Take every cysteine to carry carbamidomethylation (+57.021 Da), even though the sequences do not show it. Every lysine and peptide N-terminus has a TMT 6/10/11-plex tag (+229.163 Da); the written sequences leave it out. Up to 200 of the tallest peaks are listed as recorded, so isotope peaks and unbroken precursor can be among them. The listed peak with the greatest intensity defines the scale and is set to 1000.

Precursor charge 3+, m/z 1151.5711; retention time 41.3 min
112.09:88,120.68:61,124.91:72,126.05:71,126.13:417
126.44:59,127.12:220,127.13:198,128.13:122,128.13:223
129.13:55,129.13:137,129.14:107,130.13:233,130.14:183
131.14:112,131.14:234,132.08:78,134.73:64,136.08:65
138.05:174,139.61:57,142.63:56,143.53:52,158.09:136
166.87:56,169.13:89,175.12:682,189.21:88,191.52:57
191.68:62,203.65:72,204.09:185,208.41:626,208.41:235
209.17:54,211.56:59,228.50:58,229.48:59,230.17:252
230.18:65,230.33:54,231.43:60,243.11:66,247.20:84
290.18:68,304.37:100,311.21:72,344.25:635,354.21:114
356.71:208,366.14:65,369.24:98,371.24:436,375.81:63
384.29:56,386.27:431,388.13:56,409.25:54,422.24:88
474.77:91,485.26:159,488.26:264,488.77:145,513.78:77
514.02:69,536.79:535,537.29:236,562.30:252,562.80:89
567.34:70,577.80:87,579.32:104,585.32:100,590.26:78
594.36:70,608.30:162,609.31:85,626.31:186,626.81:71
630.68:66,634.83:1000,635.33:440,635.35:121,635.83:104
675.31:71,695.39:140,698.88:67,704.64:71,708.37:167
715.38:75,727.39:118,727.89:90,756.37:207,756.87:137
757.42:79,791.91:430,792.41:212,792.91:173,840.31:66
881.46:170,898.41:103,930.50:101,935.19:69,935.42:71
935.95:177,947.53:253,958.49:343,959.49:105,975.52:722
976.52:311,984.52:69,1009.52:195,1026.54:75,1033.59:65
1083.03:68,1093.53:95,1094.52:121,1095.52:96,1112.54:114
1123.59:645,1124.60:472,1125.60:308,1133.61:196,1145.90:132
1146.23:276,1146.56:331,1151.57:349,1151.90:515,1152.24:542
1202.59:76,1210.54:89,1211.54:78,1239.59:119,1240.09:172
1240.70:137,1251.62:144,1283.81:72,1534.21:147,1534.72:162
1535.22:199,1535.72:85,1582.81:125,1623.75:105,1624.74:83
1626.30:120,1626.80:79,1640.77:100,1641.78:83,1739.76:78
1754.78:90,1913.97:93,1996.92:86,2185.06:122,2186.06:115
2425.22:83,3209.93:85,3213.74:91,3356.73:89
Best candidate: RPQYSNPPVQGEVMEGADNQGAGEQGRPVR
How sure: 0.99
Explained intensity: 65% | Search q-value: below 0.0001 | Precursor neutral mass: 3451.691 Da | Residues whose order the peaks leave open: P2-N6, V9-Q10, V13-M14, G16-D18, A22-E24, Q25-R27, P28-V29
Ions assigned: 112.09 immonium R-NH3, 126.13 reporter, 127.12 reporter, 127.13 reporter, 128.13 reporter, 128.13 reporter, 129.13 reporter, 129.13 reporter, 129.14 reporter, 130.13 reporter, 130.14 reporter, 131.14 reporter, 131.14 reporter, 136.08 immonium Y, 158.09 y1-NH3+, 175.12 y1+, 230.17 whole tag, 243.11 int. NQ, 354.21 y3-NH3+, 356.71 y6++, 371.24 y3+, 386.27 b1+, 422.24 b5-H2O++, 485.26 y9++, 488.26 b6++, 488.77 b6++ isotope, 513.78 y10++, 536.79 b7++, 537.29 b7++ isotope, 567.34 y5-NH3+, 577.80 y11++, 585.32 b8++, 590.26 int. PQYSN, 594.36 b3-NH3+, 608.30 int. PPVQGE, 609.31 int. PPVQGE isotope, 626.31 y12-NH3++, 626.81 y12-NH3++ isotope, 634.83 y12++, 635.33 y12++ isotope, 635.83 y12++ 2nd isotope, 695.39 y6-NH3+, 698.88 b10++, 727.39 b11++, 727.89 b11++ isotope, 756.37 y15++, 756.87 y15++ isotope, 757.42 b4-NH3+, 791.91 b12++, 792.41 b12++ isotope, 792.91 b12++ 2nd isotope, 881.46 y8-NH3+, 935.95 y18++, 947.53 a6+, 958.49 b6-NH3+, 959.49 b6-NH3+ isotope, 975.52 b6+, 976.52 b6+ isotope, 1009.52 y10-NH3+, 1026.54 y10+, 1145.90 prec-NH3+++, 1146.23 prec-NH3+++ isotope, 1146.56 prec-NH3+++ 2nd isotope, 1151.57 prec+++, 1151.90 prec+++ isotope, 1152.24 prec+++ 2nd isotope, 1239.59 y24++, 1240.09 y24++ isotope, 1251.62 y12-NH3+, 1534.21 y29++, 1534.72 y29++ isotope, 1535.22 y29++ 2nd isotope, 1535.72 y29++ 3rd isotope, 1582.81 b12+, 1623.75 y16-NH3+, 1624.74 y16-NH3+ isotope, 1640.77 y16+, 1641.78 y16+ isotope, 1754.78 y17-NH3+, 2185.06 b18+, 2186.06 b18+ isotope

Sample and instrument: This sample is of Homo sapiens origin. The sample: run type: fraction series; material: cells; fraction: 2. The protease here was trypsin. Acquired on Q Exactive HF with HCD.